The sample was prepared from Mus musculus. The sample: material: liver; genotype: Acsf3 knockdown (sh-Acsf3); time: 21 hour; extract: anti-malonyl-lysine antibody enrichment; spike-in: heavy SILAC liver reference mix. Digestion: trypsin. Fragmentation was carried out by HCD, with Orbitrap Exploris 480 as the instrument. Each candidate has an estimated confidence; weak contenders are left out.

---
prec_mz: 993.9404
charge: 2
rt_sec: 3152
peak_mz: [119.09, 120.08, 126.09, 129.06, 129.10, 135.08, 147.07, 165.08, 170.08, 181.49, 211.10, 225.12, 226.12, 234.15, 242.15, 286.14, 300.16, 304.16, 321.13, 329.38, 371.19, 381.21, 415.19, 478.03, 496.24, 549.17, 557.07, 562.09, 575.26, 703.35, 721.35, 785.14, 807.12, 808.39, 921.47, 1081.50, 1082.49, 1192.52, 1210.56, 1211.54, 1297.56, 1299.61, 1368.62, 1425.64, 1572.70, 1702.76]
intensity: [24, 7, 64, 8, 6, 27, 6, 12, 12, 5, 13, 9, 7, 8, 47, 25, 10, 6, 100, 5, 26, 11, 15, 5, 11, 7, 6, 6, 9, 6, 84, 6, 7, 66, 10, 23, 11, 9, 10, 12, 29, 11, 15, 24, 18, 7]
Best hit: AK(+86.00)EFGASEC(+57.02)ISPQDFSK (0.99)
Mods: malonylation on K2 and carbamidomethylation on C9
Intensity explained: 45%
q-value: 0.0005
Source protein: Alcohol dehydrogenase class-3 (Adh5, P28474)
Organism: Mus musculus
Precursor neutral mass: 1985.866 Da
Explained peaks: 234.15 [y2 +SK], 381.21 [y3 +F], 496.24 [y4 +D], 721.35 [y6 +PQ], 808.39 [y7 +S], 921.47 [y8 +I], 1081.50 [y9 +C(+57.02)], 1210.56 [y10 +E], 1297.56 [y11 +S], 1368.62 [y12 +A], 1425.64 [y13 +G], 1572.70 [y14 +F], 286.14 [b2 +AK(+86.00)], 415.19 [b3 +E], 129.10 [y1-18], 703.35 [y6-18], 1192.52 [y10-18], 226.12 [internal PQ], 120.08 [F immonium]